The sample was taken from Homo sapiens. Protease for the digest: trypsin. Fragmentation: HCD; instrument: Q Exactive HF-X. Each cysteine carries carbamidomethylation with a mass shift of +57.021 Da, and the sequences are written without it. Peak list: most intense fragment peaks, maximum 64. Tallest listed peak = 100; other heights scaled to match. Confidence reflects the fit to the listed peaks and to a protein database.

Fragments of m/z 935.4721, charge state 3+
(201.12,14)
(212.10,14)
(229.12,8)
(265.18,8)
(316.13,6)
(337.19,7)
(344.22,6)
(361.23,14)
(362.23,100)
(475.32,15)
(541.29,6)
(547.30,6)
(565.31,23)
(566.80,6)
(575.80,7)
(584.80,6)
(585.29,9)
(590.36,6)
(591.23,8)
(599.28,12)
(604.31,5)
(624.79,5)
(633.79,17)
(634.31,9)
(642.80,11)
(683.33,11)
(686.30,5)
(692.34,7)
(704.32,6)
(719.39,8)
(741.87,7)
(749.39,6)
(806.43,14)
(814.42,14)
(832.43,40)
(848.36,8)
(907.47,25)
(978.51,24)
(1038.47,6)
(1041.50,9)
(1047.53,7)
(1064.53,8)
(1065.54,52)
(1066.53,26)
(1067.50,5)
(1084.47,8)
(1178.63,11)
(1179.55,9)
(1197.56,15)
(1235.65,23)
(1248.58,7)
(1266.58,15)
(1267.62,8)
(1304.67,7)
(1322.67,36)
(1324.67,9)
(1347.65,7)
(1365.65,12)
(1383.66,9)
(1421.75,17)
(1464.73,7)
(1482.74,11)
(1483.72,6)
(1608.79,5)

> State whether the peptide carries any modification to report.
Yes, record a heavy SILAC label on R5, phosphorylation on T8 and a SILAC label on K27.

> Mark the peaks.
mz,ion
201.12,a2+
212.10,internal PN
229.12,b2+
265.18,y2+
344.22,y3-H2O+
362.23,y3+
475.32,y4+
547.30,b5-H2O+
565.31,b5+
599.28,b11++
633.79,b12-H2O++
642.80,b12++
683.33,b13-H2O++
692.34,b13++
719.39,y6+
741.87,b14++
749.39,b7+
806.43,y7+
832.43,b8-H3PO4+
907.47,y8+
978.51,y9+
1047.53,y10-H2O+
1065.54,y10+
1084.47,b10+
1178.63,y11+
1179.55,b11-H2O+
1197.56,b11+
1235.65,y12+
1266.58,b12-H2O+
1304.67,y13-H2O+
1322.67,y13+
1365.65,b13-H2O+
1383.66,b13+
1421.75,y14+
1464.73,b14-H2O+
1482.74,b14+

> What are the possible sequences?
EVSSR[Label:13C(6)]PST[Phospho]PGLSVVSGISATSEDIPNK[Label:2H(4)], 90%; EVSSR[Label:13C(6)]PS[Phospho]TPGLSVVSGISATSEDIPNK[Label:2H(4)], 5%

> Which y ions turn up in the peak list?
y2, y3, y4, y6, y7, y8, y9, y10, y11, y12, y13 and y14.